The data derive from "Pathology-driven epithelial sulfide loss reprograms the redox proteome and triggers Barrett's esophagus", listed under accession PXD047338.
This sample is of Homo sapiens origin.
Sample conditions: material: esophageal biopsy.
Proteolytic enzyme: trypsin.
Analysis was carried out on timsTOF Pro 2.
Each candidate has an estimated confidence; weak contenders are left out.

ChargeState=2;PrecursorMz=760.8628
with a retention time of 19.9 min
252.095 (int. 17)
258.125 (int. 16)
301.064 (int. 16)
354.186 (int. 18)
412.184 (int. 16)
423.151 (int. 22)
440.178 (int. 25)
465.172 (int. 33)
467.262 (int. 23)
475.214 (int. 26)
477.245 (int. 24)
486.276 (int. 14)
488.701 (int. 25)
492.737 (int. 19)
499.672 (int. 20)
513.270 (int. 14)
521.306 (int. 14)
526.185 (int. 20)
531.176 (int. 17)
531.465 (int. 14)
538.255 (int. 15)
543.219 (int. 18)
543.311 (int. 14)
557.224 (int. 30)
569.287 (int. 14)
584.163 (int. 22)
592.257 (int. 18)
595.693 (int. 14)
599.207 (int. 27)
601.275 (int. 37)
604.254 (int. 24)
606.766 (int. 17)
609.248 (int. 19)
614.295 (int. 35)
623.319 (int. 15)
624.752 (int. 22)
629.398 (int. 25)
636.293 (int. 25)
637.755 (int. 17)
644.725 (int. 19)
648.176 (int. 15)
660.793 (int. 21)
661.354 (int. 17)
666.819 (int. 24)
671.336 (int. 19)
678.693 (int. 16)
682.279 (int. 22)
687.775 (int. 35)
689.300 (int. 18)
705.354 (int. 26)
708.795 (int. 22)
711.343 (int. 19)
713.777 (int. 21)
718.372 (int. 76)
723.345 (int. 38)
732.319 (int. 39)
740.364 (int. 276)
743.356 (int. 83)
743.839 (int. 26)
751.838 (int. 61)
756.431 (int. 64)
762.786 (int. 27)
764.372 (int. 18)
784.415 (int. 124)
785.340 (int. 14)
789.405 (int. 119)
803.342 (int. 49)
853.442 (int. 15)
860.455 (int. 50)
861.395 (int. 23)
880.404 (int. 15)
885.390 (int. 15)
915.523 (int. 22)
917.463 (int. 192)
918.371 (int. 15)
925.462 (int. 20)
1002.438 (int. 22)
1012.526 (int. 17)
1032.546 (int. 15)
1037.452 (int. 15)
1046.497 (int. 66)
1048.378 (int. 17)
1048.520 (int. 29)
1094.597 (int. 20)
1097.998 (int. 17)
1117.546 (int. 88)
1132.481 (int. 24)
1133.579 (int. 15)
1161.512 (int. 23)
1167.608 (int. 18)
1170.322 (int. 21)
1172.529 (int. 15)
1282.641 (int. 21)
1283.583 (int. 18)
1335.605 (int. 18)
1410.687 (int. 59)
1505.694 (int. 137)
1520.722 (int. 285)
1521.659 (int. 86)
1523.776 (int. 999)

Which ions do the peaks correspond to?
y7 = 661.354, y8 = 718.372, y9 = 789.405, y10 = 860.455, y11 = 917.463, y12 = 1046.497, y13 = 1117.546, y14(2+) = 623.319, y15(2+) = 666.819, b5 = 475.214, b6 = 604.254, b8 = 732.319, b9 = 803.342, b12 = 1002.438, y14-H2O(2+) = 614.295, b9-H2O = 785.340, precursor = 1520.722

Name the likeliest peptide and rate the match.
1. STSQAEGAAGAAAATEK, 99%

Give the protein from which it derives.
Protein FAM83H (FAM83H, Q6ZRV2), residues 689 to 705.

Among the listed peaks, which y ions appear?
y7, y8, y9, y10, y11, y12, y13, y14 and y15.

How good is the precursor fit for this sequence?
The m/z should be 760.8630 in theory, so the error is -0.3 ppm.

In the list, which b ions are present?
b5, b6, b8, b9 and b12.